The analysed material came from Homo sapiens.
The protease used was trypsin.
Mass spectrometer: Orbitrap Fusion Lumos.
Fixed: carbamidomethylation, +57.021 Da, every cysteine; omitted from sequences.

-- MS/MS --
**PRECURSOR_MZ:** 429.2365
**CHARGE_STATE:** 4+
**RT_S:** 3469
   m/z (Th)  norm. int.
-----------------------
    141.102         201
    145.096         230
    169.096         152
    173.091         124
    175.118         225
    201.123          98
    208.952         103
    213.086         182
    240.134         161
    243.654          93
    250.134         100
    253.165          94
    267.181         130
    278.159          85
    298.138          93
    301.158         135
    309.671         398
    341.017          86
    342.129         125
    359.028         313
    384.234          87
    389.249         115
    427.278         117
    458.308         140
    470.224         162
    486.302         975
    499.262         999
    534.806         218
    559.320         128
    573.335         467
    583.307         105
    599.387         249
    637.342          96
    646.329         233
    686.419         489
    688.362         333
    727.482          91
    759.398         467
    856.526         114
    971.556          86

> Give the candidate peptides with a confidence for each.
LRNDFPDEKIPTLR (prob. 99%)

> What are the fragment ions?
y1 175.118, internal-PD 213.086, y4(2+) 243.654, b4(2+) 250.134, b2-17 253.165, internal-PDE 342.129, b3 384.234, y3 389.249, internal-PDEK 470.224, y4 486.302, b4 499.262, y9(2+) 534.806, internal-PDEKI 583.307, y5 599.387, b5 646.329, y6 727.482, y7 856.526, y8 971.556

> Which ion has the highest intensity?
The peak at m/z 499.262 is assigned to b4, which represents the first 4 residues (LRND), charge 1+.

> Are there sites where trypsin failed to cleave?
n = 2; after R2 and K9.

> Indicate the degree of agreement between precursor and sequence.
The calculated m/z comes out at 429.2375, for an error of -2.4 ppm.

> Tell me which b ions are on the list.
b3, b4 and b5.